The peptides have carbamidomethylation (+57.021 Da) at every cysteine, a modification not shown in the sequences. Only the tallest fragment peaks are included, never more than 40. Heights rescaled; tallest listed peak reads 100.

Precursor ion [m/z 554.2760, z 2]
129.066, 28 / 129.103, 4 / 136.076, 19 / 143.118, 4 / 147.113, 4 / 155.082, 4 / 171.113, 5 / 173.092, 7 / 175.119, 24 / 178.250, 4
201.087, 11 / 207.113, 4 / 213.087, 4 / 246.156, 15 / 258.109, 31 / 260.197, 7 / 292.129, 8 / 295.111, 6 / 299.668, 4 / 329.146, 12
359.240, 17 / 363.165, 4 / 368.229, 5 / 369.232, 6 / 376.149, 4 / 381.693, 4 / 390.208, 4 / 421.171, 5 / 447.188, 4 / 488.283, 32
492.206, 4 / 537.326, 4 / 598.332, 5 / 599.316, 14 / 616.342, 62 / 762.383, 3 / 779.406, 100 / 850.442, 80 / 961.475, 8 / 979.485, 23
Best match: GAEAYQELAR (0.99)
Calculated mass: 1106.5356 Da; Mass error: +1.6 ppm; Explained intensity: 89%; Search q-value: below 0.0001; Measured neutral mass: 1106.537 Da; Order not fixed by the main ion series: G1-A2
Peak annotations: 175.119 (y1+), 246.156 (y2+), 359.240 (y3+), 488.283 (y4+), 616.342 (y5+), 779.406 (y6+), 390.208 (y6++), 850.442 (y7+), 979.485 (y8+), 129.066 (b2+), 258.109 (b3+), 329.146 (b4+), 492.206 (b5+), 598.332 (y5-H2O+), 599.316 (y5-NH3+), 299.668 (y5-H2O++), 762.383 (y6-NH3+), 381.693 (y6-NH3++), 961.475 (y8-H2O+), 173.092 (internal AE-CO), 201.087 (internal AE), 292.129 (internal YQ), 363.165 (internal AYQ), 421.171 (internal YQE), 136.076 (imm. Y)

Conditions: Source species: Moorella thermoacetica ATCC 39073. Experimental condition: strain: ATCC 39073. Protein cleavage by trypsin. Spectra were acquired by HCD fragmentation; the instrument was Orbitrap Fusion Lumos.